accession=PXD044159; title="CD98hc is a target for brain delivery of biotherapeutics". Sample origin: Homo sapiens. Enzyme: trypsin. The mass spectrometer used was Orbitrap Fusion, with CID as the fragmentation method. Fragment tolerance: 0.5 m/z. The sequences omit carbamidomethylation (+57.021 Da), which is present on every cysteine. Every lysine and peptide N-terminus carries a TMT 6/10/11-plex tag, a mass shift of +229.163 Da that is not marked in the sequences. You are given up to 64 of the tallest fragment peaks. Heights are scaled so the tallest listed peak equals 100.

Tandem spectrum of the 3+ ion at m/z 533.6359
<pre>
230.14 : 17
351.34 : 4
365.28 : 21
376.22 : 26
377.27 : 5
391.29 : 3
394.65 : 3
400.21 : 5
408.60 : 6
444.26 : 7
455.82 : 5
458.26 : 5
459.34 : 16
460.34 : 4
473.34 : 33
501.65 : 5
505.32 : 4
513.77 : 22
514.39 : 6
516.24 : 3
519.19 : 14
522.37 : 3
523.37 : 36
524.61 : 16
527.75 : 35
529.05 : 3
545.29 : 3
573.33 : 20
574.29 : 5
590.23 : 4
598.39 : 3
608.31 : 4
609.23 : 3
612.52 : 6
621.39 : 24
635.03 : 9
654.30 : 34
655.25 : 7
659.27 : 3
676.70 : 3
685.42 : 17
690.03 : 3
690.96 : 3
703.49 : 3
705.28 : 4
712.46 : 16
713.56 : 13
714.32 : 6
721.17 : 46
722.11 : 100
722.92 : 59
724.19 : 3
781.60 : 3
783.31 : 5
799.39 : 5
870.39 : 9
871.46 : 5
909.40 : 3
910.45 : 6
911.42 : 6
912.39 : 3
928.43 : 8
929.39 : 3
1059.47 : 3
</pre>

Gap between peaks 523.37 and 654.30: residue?
A residue mass of 131.04, that of methionine (M), matches the observed gap of 130.93.

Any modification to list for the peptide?
No, none.

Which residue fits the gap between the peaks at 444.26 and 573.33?
The peaks are 129.07 apart, matching glutamate (E) with residue mass 129.04.

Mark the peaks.
376.22 y1 +K; 523.37 y2 +F; 654.30 y3 +M; 783.31 y4 +E; 870.39 y5 +S; 513.77 y6++ +R; 635.03 y8++ +IE; 444.26 b2 +TI; 573.33 b3 +E; 365.28 b4++ +R; 473.34 b6++ +SE; 799.39 b5-NH3; 928.43 b6-NH3; 1059.47 b7-NH3; 545.29 a3; 527.75 precursor-H2O+++; 377.27 y1 13C; 574.29 b3 13C; 655.25 y3 13C; 871.46 y5 13C; 929.39 b6-NH3 13C

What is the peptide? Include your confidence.
TIERSEMFK
Probability: 0.99

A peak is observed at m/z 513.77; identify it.
m/z 513.77 represents y6++, namely the last 6 residues (RSEMFK), charge 2+.